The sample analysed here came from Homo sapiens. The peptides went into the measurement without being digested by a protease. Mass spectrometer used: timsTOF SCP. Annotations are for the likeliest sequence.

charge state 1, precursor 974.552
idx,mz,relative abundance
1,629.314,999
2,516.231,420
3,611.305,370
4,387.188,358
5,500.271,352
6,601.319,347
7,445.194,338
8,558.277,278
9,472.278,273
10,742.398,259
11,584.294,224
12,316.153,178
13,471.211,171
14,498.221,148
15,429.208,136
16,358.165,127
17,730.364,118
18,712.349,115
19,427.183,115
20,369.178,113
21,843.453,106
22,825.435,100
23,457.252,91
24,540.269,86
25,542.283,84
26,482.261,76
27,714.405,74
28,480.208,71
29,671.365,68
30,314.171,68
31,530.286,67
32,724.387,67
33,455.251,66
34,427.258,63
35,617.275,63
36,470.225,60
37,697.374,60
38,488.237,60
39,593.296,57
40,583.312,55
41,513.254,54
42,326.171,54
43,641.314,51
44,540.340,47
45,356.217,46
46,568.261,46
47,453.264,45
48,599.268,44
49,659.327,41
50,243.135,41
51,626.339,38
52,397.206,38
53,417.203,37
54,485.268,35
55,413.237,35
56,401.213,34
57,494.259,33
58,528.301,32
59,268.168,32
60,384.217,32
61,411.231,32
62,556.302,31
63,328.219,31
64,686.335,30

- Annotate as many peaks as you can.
  387.188: b4; 500.271: b5; 629.314: b6; 742.398: b7; 843.453: b8; 328.219: y3-H2O; 369.178: b4-H2O; 482.261: b5-H2O; 611.305: b6-H2O; 724.387: b7-H2O; 825.435: b8-H2O; 472.278: a5; 601.319: a6; 714.405: a7; 316.153: int. LSD; 356.217: int. LEI; 358.165: int. DLE; 445.194: int. SDLE

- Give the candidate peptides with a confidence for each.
    ALSDLEITL: 95%

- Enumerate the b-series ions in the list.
  b4, b5, b6, b7 and b8.

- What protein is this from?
  Fermitin family homolog 2 (FERMT2, Q96AC1), residues 349 to 357.

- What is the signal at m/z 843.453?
  m/z 843.453, ion b8, the first 8 residues (ALSDLEIT), charge 1+.